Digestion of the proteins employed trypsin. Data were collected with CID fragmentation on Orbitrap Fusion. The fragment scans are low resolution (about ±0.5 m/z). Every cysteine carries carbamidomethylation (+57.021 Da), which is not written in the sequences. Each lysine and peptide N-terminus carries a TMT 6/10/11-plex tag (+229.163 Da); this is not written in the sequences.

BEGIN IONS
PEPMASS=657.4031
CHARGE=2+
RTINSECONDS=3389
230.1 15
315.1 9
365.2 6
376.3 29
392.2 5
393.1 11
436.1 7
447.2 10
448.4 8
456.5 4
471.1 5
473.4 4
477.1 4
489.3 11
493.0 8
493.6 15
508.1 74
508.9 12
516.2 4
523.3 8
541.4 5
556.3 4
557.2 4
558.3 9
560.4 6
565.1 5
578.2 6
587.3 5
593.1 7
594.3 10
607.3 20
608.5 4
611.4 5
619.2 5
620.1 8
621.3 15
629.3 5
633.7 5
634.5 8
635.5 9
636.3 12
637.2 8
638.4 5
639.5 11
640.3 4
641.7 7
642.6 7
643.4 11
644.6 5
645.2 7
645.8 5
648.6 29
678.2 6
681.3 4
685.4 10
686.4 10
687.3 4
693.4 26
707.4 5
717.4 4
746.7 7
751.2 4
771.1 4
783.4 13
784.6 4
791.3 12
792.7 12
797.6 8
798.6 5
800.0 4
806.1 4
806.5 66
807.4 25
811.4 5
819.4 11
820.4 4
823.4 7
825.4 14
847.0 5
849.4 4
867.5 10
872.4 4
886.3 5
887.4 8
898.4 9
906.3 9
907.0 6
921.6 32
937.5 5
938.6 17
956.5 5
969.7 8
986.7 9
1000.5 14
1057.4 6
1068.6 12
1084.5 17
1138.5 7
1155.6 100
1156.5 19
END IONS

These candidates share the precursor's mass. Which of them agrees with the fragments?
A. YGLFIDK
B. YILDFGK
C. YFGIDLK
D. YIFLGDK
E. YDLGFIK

Answer: E, YDLGFIK.

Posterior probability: 99%
What each peak is:
* 376.3 = y1
* 489.3 = y2
* 636.3 = y3
* 693.4 = y4
* 806.5 = y5
* 921.6 = y6
* 393.1 = b1
* 508.1 = b2
* 621.3 = b3
* 678.2 = b4
* 825.4 = b5
* 938.6 = b6
* 365.2 = a1
* 648.6 = precursor-H2O²⁺